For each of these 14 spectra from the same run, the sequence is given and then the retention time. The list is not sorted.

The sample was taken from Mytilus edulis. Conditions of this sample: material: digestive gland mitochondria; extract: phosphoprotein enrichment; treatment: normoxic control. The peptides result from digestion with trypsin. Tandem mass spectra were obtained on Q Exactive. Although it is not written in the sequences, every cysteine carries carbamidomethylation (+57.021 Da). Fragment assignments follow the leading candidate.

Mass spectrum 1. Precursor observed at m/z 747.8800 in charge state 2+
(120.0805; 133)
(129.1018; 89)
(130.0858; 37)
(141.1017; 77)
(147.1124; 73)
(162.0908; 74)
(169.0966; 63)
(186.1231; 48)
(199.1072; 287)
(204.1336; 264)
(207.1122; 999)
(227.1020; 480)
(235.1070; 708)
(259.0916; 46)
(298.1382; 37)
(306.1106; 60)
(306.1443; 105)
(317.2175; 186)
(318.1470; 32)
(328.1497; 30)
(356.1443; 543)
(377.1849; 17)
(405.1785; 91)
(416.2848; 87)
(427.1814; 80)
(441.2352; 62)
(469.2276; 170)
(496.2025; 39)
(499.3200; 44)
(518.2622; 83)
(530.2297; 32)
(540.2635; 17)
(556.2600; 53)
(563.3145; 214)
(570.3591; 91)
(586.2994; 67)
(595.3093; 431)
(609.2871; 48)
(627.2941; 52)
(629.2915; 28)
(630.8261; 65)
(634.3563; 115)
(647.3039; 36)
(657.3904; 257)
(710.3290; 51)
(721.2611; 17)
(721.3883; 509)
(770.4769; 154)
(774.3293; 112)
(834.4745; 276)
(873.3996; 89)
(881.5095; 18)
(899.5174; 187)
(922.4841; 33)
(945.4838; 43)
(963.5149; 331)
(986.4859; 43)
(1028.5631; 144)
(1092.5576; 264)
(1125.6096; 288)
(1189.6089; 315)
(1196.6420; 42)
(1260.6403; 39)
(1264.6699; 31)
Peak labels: 147.1124: y1 | 204.1336: y2 | 317.2175: y3 | 416.2848: y4 | 563.3145: y5 | 634.3563: y6 | 721.3883: y7 | 834.4745: y8 | 963.5149: y9 | 1092.5576: y10 | 1189.6089: y11 | 595.3093: y11++ | 1260.6403: y12 | 630.8261: y12++ | 235.1070: b2 | 306.1443: b3 | 129.1018: y1-H2O | 130.0858: y1-NH3 | 186.1231: y2-H2O | 499.3200: y5-CH4SO | 570.3591: y6-CH4SO | 657.3904: y7-CH4SO | 770.4769: y8-CH4SO | 899.5174: y9-CH4SO | 1028.5631: y10-CH4SO | 1125.6096: y11-CH4SO | 586.2994: y11-H2O++ | 1196.6420: y12-CH4SO | 207.1122: a2 | 141.1017: int. AP-CO | 169.0966: int. AP | 199.1072: int. PE-CO | 227.1020: int. PE | 259.0916: int. EE | 298.1382: int. APE | 306.1106: int. SAM(+15.99) | 318.1470: int. AM(+15.99)V | 356.1443: int. PEE | 405.1785: int. SAM(+15.99)V | 427.1814: int. APEE | 469.2276: int. PEEI | 556.2600: int. PEEIS | 627.2941: int. PEEISA | 120.0805: imm F
Potential peptides: {"SFAPEEISAM(+15.99)VLGK": "firm"}
Retention time: 106.4 min

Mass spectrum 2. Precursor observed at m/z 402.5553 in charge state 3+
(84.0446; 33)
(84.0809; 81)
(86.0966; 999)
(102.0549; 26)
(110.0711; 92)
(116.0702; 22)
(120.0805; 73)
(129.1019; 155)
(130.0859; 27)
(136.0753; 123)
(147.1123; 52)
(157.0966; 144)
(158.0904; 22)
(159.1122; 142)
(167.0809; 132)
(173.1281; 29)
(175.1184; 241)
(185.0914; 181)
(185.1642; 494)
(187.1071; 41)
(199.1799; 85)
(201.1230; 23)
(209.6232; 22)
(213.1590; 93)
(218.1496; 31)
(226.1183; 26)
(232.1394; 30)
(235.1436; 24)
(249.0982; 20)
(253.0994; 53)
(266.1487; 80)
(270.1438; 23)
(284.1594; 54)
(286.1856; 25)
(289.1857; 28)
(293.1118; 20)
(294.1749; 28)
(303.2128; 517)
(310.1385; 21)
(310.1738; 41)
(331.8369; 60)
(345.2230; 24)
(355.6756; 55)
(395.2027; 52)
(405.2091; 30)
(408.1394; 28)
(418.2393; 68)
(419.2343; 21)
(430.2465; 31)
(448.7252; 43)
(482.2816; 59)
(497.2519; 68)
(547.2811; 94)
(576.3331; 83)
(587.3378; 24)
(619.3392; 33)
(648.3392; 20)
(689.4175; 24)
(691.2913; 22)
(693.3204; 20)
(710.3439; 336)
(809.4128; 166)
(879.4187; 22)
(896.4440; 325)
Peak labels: 175.1184: y1 | 303.2128: y2 | 418.2393: y3 | 209.6232: y3++ | 547.2811: y4 | 710.3439: y5 | 355.6756: y5++ | 809.4128: y6 | 405.2091: y6++ | 896.4440: y7 | 448.7252: y7++ | 497.2519: y8++ | 331.8369: y8+++ | 213.1590: b2 | 158.0904: y1-NH3 | 286.1856: y2-NH3 | 693.3204: y5-NH3 | 879.4187: y7-NH3 | 185.1642: a2 | 157.0966: int. PS-CO | 159.1122: int. SV-CO | 167.0809: int. PS-H2O | 185.0914: int. PS | 187.1071: int. SV | 266.1487: int. VPS-H2O | 284.1594: int. VPS | 293.1118: int. YE | 408.1394: int. YED | 691.2913: int. PSVYED | 84.0446: imm E-H2O | 84.0809: imm K-NH3 | 86.0966: imm L/I | 102.0549: imm E | 136.0753: imm Y
Potential peptides: {"IVPSVYEDKR": "firm"}
Retention time: 39.5 min

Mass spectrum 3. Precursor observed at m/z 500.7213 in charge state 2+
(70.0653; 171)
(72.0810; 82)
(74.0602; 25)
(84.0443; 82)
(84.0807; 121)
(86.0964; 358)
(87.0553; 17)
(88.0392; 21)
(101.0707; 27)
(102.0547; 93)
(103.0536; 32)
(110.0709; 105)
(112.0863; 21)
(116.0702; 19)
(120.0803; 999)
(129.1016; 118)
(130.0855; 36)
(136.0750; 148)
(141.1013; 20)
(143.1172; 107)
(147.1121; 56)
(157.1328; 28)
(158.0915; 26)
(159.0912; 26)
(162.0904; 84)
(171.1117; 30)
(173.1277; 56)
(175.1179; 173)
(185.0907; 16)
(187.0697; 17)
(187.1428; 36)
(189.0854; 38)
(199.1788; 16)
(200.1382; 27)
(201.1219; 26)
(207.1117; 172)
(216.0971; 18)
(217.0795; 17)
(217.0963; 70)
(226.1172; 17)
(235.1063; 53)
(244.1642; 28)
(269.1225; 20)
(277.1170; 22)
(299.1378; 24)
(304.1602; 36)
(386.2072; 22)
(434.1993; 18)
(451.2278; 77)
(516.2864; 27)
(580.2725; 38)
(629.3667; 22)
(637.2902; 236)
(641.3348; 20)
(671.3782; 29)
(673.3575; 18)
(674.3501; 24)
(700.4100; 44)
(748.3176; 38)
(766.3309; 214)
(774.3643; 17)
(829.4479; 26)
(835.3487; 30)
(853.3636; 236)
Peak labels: 175.1179: y1 | 304.1602: y2 | 451.2278: y3 | 580.2725: y4 | 637.2902: y5 | 766.3309: y6 | 853.3636: y7 | 235.1063: b2 | 158.0915: y1-NH3 | 434.1993: y3-NH3 | 748.3176: y6-H2O | 835.3487: y7-H2O | 217.0963: b2-H2O | 207.1117: a2 | 187.0697: int. EG | 189.0854: int. SE-CO | 217.0795: int. SE | 277.1170: int. EF | 84.0443: imm E-H2O | 102.0547: imm E | 112.0863: imm R-NH3 | 120.0803: imm F
Potential peptides: {"FSEGEFER": "firm"}
Retention time: 54.9 min

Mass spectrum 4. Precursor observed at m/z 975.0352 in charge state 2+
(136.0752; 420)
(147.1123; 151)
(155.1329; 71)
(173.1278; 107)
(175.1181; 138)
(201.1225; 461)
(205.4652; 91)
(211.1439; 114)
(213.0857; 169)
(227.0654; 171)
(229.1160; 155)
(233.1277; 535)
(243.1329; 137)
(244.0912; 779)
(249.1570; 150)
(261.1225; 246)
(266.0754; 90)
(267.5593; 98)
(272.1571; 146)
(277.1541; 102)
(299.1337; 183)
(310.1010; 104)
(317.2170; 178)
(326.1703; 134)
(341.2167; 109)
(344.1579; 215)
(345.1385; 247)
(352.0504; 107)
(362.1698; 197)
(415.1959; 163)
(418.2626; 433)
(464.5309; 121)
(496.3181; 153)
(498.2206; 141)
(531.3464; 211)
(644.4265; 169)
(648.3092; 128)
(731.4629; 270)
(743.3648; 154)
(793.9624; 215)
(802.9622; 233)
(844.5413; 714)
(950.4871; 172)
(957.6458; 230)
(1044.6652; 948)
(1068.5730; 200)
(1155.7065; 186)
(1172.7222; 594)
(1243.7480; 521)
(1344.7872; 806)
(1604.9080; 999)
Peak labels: 147.1123: y1 | 317.2170: y3 | 418.2626: y4 | 531.3464: y5 | 644.4265: y6 | 731.4629: y7 | 844.5413: y8 | 957.6458: y9 | 1044.6652: y10 | 1172.7222: y11 | 1243.7480: y12 | 1344.7872: y13 | 1604.9080: y15 | 802.9622: y15++ | 244.0912: b2 | 345.1385: b3 | 1155.7065: y11-NH3 | 793.9624: y15-H2O++ | 227.0654: b2-NH3 | 173.1278: int. SI-CO | 201.1225: int. SI | 233.1277: int. PY-CO | 261.1225: int. PY | 272.1571: int. LTG | 344.1579: int. TPY-H2O | 362.1698: int. TPY | 136.0752: imm Y
Potential peptides: {"DQTPYTAQSIISLLTGLK": "firm"}
Retention time: 152.9 min

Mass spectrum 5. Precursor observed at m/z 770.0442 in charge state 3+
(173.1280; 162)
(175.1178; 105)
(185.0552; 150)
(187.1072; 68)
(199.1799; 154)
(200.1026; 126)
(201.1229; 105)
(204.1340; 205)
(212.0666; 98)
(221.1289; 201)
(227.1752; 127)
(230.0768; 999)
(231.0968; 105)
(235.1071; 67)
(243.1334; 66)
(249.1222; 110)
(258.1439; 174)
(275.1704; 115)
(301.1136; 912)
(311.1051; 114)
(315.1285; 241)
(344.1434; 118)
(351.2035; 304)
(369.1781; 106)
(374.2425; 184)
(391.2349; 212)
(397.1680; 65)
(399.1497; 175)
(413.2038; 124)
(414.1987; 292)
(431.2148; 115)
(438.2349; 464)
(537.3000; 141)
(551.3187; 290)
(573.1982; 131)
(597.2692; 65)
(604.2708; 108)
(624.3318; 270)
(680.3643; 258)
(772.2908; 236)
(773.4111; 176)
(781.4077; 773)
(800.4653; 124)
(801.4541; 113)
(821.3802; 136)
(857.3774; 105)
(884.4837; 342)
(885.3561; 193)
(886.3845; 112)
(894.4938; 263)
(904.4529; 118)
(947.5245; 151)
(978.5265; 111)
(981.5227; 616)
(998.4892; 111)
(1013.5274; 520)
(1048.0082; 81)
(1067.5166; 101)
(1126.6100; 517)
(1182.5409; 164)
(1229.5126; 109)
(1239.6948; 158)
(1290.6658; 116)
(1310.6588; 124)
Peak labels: 204.1340: y2 | 351.2035: y3 | 438.2349: y4 | 551.3187: y5 | 680.3643: y6 | 781.4077: y7 | 894.4938: y8 | 981.5227: y9 | 1310.6588: y12 | 200.1026: b2 | 315.1285: b3 | 772.2908: b6 | 187.1072: y2-NH3 | 821.3802: b7-CH4SO | 344.1434: int. LDD | 431.2148: int. SITE | 573.1982: int. DFYM(+15.99)
Potential peptides: {"AQDFYM(+15.99)ILDDVSITELSFGK": "firm"}
Retention time: 150.2 min

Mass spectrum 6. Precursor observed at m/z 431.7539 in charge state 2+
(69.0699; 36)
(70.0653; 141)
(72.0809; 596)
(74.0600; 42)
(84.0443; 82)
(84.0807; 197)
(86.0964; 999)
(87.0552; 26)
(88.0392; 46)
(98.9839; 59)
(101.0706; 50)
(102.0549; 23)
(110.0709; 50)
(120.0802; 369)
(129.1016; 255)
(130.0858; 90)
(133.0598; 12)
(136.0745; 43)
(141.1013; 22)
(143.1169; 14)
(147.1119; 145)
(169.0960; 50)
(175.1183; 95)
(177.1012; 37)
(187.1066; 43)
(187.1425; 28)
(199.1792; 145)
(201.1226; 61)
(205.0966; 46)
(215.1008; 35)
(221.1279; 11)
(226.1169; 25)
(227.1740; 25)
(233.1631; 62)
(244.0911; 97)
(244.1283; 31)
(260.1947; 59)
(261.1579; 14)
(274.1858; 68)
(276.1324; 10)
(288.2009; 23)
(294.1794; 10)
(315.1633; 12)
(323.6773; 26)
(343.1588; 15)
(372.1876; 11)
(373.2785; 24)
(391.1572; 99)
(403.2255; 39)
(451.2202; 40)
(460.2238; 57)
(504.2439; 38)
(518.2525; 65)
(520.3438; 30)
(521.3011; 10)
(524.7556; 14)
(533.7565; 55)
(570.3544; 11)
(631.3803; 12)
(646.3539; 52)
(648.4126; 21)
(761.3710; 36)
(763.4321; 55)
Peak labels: 147.1119: y1 | 260.1947: y2 | 373.2785: y3 | 520.3438: y4 | 763.4321: y6 | 215.1008: b2 | 343.1588: b3 | 129.1016: y1-H2O | 130.0858: y1-NH3 | 631.3803: y5-NH3 | 187.1066: a2 | 315.1633: a3 | 199.1792: int. II-CO | 227.1740: int. II | 233.1631: int. FI-CO | 244.0911: int. DQ | 261.1579: int. FI | 276.1324: int. QF | 391.1572: int. DQF | 504.2439: int. DQFI | 72.0809: imm V | 84.0443: imm Q-NH3 | 84.0807: imm K-NH3 | 86.0964: imm L/I | 88.0392: imm D | 101.0706: imm Q | 120.0802: imm F
Potential peptides: {"VDQFIIK": "firm"}
Retention time: 66.3 min

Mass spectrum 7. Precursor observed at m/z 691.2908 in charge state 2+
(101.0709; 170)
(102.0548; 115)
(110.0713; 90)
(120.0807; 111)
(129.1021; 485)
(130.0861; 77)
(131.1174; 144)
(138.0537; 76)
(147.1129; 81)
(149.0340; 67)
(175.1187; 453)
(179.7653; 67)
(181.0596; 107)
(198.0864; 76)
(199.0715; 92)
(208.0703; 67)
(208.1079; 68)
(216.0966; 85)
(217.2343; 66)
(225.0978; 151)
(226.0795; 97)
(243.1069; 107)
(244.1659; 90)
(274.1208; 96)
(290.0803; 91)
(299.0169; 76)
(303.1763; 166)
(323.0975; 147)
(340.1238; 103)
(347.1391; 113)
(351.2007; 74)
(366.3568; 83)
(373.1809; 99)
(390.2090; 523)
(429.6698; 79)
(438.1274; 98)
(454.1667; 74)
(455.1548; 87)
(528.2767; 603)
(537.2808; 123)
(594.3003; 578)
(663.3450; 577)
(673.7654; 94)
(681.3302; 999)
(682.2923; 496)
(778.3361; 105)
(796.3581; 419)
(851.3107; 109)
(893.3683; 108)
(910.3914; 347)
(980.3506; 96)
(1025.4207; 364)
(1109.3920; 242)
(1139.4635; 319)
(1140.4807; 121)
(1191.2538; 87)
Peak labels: 175.1187: y1 | 303.1763: y2 | 390.2090: y3 | 537.2808: y4 | 594.3003: y5 | 681.3302: y6 | 796.3581: y7 | 910.3914: y8 | 1025.4207: y9 | 1139.4635: y10 | 243.1069: b2 | 373.1809: y3-NH3 | 778.3361: y7-H2O | 893.3683: y8-NH3 | 225.0978: b2-H2O | 226.0795: b2-NH3 | 340.1238: b3-NH3 | 454.1667: b4-H2O | 455.1548: b4-NH3 | 101.0709: a1 | 682.2923: precursor-H2O++ | 198.0864: int. SQ-H2O | 216.0966: int. SQ | 120.0807: imm F
Potential peptides: {"QNNDNDSGFSQR": "firm"}
Retention time: 22.8 min

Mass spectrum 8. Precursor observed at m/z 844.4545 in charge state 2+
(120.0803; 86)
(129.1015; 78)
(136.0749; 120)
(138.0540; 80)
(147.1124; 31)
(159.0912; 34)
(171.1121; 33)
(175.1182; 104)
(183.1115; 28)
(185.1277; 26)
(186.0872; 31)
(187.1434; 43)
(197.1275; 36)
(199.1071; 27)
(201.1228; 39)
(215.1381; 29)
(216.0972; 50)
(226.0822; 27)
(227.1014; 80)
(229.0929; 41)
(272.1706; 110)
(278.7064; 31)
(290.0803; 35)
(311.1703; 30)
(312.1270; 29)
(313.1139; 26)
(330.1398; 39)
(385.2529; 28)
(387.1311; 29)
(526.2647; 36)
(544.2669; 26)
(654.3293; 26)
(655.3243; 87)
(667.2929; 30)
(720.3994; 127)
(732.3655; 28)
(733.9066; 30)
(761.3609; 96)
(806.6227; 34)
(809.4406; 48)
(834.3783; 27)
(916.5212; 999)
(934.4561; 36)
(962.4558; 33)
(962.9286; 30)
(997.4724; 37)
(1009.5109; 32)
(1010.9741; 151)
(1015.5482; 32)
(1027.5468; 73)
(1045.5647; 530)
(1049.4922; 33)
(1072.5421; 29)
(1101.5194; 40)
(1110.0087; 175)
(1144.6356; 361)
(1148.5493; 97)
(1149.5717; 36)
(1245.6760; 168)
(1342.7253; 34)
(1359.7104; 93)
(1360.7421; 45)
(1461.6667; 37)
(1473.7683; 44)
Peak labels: 175.1182: y1 | 272.1706: y2 | 385.2529: y3 | 720.3994: y6 | 916.5212: y8 | 1045.5647: y9 | 1144.6356: y10 | 1245.6760: y11 | 1359.7104: y12 | 1473.7683: y13 | 215.1381: b2 | 544.2669: b5 | 1027.5468: y9-H2O | 197.1275: b2-H2O | 311.1703: b3-H2O | 526.2647: b5-H2O | 187.1434: a2 | 183.1115: int. TV-H2O | 199.1071: int. EP-CO | 201.1228: int. TV | 216.0972: int. TN | 227.1014: int. EP | 229.0929: int. NN | 312.1270: int. TNN-H2O | 330.1398: int. TNN | 120.0803: imm F
Potential peptides: {"LTNNTVEPVSFTLPR": "firm"}
Retention time: 91.3 min

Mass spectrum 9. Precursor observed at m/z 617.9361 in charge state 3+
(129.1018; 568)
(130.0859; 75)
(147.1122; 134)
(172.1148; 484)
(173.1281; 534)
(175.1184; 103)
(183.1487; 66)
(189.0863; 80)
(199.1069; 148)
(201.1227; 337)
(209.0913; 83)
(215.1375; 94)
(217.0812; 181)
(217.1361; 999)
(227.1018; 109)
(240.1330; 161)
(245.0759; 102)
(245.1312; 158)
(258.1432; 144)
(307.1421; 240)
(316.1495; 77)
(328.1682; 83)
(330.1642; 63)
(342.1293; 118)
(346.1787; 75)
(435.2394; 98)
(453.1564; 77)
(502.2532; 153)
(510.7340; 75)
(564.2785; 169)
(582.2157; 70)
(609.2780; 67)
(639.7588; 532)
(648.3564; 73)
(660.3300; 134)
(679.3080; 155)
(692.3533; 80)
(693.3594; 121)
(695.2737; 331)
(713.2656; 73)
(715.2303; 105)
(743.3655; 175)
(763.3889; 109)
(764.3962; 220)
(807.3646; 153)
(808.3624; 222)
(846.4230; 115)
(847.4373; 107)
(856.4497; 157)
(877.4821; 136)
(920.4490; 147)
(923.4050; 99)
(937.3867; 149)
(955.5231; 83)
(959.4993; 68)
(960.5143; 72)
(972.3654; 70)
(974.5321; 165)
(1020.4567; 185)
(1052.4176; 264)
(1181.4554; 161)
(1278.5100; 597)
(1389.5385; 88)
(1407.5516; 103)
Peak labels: 147.1122: y1 | 307.1421: y2 | 435.2394: y3 | 564.2785: y4 | 679.3080: y5 | 937.3867: y7 | 1052.4176: y8 | 1181.4554: y9 | 1278.5100: y10 | 639.7588: y10++ | 1407.5516: y11 | 245.1312: b2 | 346.1787: b3 | 129.1018: y1-H2O | 130.0859: y1-NH3 | 1389.5385: y11-H2O | 695.2737: y11-H2O++ | 328.1682: b3-H2O | 217.1361: a2 | 173.1281: int. TV-CO | 199.1069: int. EP-CO | 201.1227: int. TV | 209.0913: int. EP-H2O | 215.1375: int. IT | 217.0812: int. ED-CO | 227.1018: int. EP | 240.1330: int. EK-H2O | 245.0759: int. ED | 258.1432: int. EK | 330.1642: int. TVE | 342.1293: int. PED
Potential peptides: {"MITVEPEDEEDEKCK": "firm"}
Retention time: 52.0 min

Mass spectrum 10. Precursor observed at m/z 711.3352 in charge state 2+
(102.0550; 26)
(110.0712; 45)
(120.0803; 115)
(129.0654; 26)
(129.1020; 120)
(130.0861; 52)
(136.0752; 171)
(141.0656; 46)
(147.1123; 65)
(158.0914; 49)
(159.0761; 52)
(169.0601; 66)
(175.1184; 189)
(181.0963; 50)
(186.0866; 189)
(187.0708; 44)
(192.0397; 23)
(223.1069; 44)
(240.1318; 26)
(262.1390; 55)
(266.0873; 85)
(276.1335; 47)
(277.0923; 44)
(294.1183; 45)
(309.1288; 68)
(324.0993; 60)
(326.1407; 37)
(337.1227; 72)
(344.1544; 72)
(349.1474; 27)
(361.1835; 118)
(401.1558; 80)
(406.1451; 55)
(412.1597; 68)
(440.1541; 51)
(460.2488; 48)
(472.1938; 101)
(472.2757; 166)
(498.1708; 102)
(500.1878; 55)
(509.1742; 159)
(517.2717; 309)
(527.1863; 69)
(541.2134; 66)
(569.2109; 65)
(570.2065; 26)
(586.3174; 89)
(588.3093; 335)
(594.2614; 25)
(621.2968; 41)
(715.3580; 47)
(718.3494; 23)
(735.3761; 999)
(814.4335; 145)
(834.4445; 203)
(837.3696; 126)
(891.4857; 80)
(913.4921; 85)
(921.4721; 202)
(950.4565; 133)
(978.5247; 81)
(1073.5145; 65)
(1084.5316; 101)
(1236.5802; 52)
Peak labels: 147.1123: y1 | 262.1390: y2 | 472.2757: y4 | 586.3174: y5 | 715.3580: y6 | 814.4335: y7 | 913.4921: y8 | 1073.5145: y9 | 1236.5802: y10 | 186.0866: b2 | 349.1474: b3 | 509.1742: b4 | 129.1020: y1-H2O | 130.0861: y1-NH3 | 169.0601: b2-NH3 | 158.0914: a2 | 102.0550: imm E | 136.0752: imm Y
Potential peptides: {"GQYCVVENPLDK": "good"}
Retention time: 77.0 min

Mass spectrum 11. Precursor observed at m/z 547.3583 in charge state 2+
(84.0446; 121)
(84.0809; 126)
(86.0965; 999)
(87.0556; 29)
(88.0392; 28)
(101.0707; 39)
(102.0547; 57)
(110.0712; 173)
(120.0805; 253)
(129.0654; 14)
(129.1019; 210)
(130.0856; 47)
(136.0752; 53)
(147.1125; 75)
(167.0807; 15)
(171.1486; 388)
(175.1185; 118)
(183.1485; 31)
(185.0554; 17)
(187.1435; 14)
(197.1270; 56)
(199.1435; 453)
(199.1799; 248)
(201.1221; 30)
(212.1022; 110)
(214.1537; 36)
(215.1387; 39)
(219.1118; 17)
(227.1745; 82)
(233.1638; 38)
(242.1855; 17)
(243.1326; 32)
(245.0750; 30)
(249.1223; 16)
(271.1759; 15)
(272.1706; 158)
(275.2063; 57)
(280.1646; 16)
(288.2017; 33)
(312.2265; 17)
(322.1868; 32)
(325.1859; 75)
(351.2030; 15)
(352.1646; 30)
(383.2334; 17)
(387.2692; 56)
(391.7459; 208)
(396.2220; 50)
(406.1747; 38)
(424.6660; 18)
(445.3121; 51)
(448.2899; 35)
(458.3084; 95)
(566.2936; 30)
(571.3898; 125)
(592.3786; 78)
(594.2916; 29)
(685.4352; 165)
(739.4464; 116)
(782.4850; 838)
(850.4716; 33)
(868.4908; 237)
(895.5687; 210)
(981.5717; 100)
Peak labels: 175.1185: y1 | 288.2017: y2 | 387.2692: y3 | 458.3084: y4 | 571.3898: y5 | 685.4352: y6 | 782.4850: y7 | 391.7459: y7++ | 895.5687: y8 | 448.2899: y8++ | 199.1435: b2 | 312.2265: b3 | 271.1759: y2-NH3 | 383.2334: y7-NH3++ | 171.1486: a2 | 212.1022: int. PN | 325.1859: int. LPN | 396.2220: int. PNLA | 86.0965: imm L/I | 87.0556: imm N
Potential peptides: {"VVLPNLAVIR": "firm"}
Further peaks fit a co-eluting peptide: ILEFFGLKK (2+), giving 147.1125: y1 | 227.1745: b2 | 275.2063: y2 | 445.3121: y4 | 592.3786: y5 | 739.4464: y6 | 868.4908: y7 | 981.5717: y8
Retention time: 94.7 min

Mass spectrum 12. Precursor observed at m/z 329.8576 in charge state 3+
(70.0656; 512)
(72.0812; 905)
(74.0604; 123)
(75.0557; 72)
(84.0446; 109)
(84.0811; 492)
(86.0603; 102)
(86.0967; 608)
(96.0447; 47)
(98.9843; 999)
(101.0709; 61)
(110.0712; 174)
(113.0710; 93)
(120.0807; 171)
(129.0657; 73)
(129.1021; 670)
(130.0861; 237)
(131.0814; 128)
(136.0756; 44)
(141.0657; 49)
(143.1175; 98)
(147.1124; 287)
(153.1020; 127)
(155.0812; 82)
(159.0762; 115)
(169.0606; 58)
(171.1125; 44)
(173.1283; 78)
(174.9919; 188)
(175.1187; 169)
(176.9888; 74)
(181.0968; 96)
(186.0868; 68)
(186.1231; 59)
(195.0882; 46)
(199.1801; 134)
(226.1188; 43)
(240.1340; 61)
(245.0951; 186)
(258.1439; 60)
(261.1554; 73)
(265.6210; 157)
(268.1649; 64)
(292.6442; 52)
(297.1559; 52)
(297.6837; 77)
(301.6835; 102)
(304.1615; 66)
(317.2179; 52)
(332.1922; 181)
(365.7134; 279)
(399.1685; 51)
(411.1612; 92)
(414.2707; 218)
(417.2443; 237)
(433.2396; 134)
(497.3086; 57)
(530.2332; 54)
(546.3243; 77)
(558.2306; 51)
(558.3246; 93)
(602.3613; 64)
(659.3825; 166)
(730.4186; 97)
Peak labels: 175.1187: y1 | 304.1615: y2 | 417.2443: y3 | 602.3613: y5 | 301.6835: y5++ | 659.3825: y6 | 730.4186: y7 | 365.7134: y7++ | 159.0762: b2 | 258.1439: b3 | 141.0657: b2-H2O | 240.1340: b3-H2O | 131.0814: a2 | 186.0868: int. AGG | 72.0812: imm V | 74.0604: imm T | 84.0446: imm E-H2O | 84.0811: imm K-NH3 | 86.0967: imm L/I
Potential peptides: {"GTVAGGKLER": "firm"}
Retention time: 13.2 min

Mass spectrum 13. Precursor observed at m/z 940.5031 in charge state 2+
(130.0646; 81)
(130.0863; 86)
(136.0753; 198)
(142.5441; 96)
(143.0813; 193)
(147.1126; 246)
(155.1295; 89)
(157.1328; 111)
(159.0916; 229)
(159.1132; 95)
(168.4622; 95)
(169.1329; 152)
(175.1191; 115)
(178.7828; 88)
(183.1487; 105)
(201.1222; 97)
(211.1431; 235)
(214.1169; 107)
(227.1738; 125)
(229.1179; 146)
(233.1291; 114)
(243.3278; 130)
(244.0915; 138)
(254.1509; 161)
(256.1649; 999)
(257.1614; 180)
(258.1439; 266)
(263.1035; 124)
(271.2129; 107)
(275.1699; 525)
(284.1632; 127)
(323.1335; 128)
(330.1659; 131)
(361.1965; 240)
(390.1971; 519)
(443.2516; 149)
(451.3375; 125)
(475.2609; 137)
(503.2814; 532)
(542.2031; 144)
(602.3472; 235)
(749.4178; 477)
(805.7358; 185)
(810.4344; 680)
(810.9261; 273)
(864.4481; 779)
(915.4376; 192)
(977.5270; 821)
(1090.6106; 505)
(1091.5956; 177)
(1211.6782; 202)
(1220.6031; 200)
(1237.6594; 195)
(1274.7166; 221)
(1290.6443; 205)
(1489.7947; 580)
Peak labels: 147.1126: y1 | 275.1699: y2 | 390.1971: y3 | 503.2814: y4 | 602.3472: y5 | 749.4178: y6 | 864.4481: y7 | 977.5270: y8 | 1090.6106: y9 | 143.0813: b2 | 256.1649: b3 | 130.0863: y1-NH3 | 257.1614: y2-H2O | 258.1439: y2-NH3 | 1489.7947: y14-CH4SO | 201.1222: int. ID-CO | 227.1738: int. II | 229.1179: int. ID | 244.0915: int. DQ | 263.1035: int. DF | 475.2609: int. TM(+15.99)II
Potential peptides: {"AALAGGTTM(+15.99)IIDFVLDQK": "good"}
Retention time: 139.7 min

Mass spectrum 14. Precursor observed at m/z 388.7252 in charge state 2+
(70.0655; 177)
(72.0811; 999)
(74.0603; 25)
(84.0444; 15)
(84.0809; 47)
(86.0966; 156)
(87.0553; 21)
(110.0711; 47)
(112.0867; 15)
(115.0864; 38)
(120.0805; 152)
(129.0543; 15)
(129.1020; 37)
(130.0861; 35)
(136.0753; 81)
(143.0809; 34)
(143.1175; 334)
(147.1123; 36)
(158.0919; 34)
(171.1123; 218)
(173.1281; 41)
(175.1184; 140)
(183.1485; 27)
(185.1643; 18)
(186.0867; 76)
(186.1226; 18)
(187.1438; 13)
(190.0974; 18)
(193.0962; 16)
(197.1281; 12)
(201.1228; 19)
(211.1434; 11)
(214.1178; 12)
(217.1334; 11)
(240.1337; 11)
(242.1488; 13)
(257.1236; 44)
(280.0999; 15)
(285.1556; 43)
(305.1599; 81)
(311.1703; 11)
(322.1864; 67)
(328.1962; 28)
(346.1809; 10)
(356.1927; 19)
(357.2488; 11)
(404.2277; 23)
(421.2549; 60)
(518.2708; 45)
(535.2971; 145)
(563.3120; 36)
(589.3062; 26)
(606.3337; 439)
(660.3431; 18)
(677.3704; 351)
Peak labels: 175.1184: y1 | 322.1864: y2 | 421.2549: y3 | 535.2971: y4 | 606.3337: y5 | 677.3704: y6 | 171.1123: b2 | 242.1488: b3 | 356.1927: b4 | 158.0919: y1-NH3 | 305.1599: y2-NH3 | 404.2277: y3-NH3 | 518.2708: y4-NH3 | 589.3062: y5-NH3 | 660.3431: y6-NH3 | 143.1175: a2 | 328.1962: a4 | 115.0864: int. AA-CO | 143.0809: int. AA | 186.0867: int. AN | 186.1226: int. NV-CO | 214.1178: int. NV | 257.1236: int. AAN | 285.1556: int. ANV | 72.0811: imm V | 87.0553: imm N | 112.0867: imm R-NH3 | 120.0805: imm F
Potential peptides: {"VAANVFR": "firm"}
Retention time: 36.6 min